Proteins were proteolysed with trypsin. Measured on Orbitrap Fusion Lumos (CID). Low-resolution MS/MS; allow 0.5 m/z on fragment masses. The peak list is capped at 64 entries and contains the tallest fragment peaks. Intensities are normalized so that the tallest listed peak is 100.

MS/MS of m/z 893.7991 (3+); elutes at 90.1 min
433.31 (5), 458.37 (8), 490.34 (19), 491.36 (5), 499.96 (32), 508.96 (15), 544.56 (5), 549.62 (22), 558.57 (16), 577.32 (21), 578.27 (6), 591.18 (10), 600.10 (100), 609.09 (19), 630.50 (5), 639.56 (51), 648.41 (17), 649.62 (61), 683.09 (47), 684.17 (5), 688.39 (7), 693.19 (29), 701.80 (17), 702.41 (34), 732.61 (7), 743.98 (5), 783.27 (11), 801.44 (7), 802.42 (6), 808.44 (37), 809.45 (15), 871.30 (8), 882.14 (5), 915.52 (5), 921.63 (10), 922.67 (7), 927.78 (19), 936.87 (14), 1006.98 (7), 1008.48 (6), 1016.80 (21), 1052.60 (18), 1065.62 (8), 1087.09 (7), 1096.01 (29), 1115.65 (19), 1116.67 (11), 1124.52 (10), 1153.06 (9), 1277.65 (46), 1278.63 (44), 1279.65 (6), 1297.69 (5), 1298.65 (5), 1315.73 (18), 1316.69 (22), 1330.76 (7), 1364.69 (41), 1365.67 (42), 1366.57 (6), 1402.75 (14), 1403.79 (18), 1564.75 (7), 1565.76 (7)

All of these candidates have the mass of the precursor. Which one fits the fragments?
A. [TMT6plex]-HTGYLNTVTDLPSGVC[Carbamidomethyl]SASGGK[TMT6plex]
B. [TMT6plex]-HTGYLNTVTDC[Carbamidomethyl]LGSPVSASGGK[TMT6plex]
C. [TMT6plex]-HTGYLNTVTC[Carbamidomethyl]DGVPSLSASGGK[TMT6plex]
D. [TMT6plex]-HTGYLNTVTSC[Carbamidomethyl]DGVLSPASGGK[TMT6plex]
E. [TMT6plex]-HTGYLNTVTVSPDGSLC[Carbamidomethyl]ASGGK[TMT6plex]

[TMT6plex]-HTGYLNTVTVSPDGSLC[Carbamidomethyl]ASGGK[TMT6plex] (E). The matched b and y ions number 18 for A, 19 for B, 18 for C, 18 for D and 31 for E.

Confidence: near certain
Peak identities: 433.31: y2, 458.37: b6^2, 490.34: y3, 491.36: y3+i, 508.96: b7^2, 558.57: b8^2, 577.32: y4, 578.27: y4+i, 609.09: b9^2, 639.56: y11^2, 648.41: y5, 683.09: y12^2, 688.39: b4, 701.80: b11^2, 732.61: y13^2, 783.27: y14^2, 801.44: b5, 808.44: y6, 809.45: y6+i, 915.52: b6, 921.63: y7, 927.78: b16-H2O^2, 936.87: b16^2, 1008.48: y8, 1016.80: b17^2, 1065.62: y9, 1096.01: b19^2, 1115.65: b8, 1116.67: b8+i, 1124.52: b20^2, 1277.65: y11, 1278.63: y11+i, 1297.69: b10-H2O, 1298.65: b10-NH3, 1315.73: b10, 1364.69: y12, 1365.67: y12+i, 1402.75: b11, 1564.75: y14, 1565.76: y14+i